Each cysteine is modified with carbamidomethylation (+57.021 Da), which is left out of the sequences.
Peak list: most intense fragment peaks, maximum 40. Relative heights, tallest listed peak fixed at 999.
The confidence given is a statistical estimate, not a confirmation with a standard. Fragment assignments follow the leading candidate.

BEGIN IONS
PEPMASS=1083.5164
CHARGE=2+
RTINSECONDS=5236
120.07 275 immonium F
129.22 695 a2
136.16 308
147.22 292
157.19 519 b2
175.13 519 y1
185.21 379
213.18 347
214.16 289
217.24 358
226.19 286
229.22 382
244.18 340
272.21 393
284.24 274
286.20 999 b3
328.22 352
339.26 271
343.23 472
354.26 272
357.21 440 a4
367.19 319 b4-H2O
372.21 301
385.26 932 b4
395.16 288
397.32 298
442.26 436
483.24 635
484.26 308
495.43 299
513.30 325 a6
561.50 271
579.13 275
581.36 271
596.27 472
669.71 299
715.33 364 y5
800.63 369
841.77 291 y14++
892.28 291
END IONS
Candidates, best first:
#1 GVEVVGVSFDSEFVHNAW(+31.99)R (0.35)

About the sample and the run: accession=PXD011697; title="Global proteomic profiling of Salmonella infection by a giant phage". Sample: Salmonella phage SPN3US. Sample conditions: material: cells; medium: M9CA medium with glucose. Digestion enzyme: trypsin. Acquisition instrument: Orbitrap Fusion Lumos. The fragment scans are low resolution (about ±0.5 m/z).